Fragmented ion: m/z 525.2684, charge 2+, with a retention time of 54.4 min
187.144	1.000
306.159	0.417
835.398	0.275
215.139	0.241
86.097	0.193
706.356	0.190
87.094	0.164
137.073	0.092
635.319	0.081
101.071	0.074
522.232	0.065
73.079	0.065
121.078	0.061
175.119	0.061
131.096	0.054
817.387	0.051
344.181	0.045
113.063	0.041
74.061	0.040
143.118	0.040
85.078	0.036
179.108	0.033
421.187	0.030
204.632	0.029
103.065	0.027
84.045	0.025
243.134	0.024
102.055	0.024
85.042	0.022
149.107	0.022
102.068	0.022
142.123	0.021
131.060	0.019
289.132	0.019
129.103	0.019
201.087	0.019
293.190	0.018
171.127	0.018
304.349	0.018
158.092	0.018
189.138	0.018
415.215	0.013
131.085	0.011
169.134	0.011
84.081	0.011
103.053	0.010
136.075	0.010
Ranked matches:
* TLEALTDMR (99%)
PTMs: none
Monoisotopic mass: 1048.5223 Da
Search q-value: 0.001
Species: Anopheles gambiae
Precursor neutral mass: 1048.522 Da
Order not shown by the fragments: T1-L2
Peaks accounted for: 74.061 a1, 84.045 imm(E-H2O), 86.097 imm(L/I), 102.055 imm(E), 158.092 y1-NH3, 175.119 y1, 187.144 a2, 201.087 int(EA), 215.139 b2, 243.134 int(LE), 289.132 y2-NH3, 306.159 y2, 344.181 b3, 415.215 b4, 421.187 y3, 522.232 y4, 635.319 y5, 706.356 y6, 817.387 y7-H2O, 835.398 y7

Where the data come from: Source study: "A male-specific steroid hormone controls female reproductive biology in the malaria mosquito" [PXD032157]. Species of origin: Anopheles gambiae str. PEST. Conditions of this sample: material: female atrium (lower reproductive tract); treatment: mated to unlabelled male; time: 24 hours post-mating; extract: pellet (insoluble fraction). Proteolysis: trypsin. The measurements used Q Exactive HF as the mass spectrometer and HCD for fragmentation.